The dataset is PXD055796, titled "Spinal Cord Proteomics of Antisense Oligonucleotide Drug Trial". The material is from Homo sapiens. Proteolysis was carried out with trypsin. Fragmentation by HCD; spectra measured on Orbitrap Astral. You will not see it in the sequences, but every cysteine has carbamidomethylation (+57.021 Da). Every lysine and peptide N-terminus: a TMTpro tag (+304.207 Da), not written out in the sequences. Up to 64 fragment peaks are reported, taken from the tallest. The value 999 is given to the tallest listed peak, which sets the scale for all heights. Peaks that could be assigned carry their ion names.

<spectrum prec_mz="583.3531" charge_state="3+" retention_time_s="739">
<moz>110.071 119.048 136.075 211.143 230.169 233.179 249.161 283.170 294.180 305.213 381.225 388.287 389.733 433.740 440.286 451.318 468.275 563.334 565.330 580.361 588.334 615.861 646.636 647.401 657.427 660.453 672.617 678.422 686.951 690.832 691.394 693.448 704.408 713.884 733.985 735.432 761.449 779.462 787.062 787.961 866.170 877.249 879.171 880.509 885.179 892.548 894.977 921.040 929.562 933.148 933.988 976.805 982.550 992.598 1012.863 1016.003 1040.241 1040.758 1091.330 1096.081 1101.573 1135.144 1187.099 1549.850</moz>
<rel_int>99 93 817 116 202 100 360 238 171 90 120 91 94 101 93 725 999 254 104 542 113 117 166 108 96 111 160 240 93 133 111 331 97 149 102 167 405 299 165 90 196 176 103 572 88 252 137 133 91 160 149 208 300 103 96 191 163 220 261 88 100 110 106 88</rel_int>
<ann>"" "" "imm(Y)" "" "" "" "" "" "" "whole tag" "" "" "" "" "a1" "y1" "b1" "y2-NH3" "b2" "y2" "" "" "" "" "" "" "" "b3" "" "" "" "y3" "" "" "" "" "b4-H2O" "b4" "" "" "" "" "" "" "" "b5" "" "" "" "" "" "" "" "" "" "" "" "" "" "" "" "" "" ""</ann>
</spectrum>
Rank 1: YPITLYLEK (0.99)
Mods: only the fixed ones | Molecular formula: C72[13C]14H136N12[15N]4O21 | Monoisotopic mass: 1747.0417 Da | Explained intensity: 40% | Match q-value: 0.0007 | Observed mass: 1747.037 Da | Residues the ladder does not order: none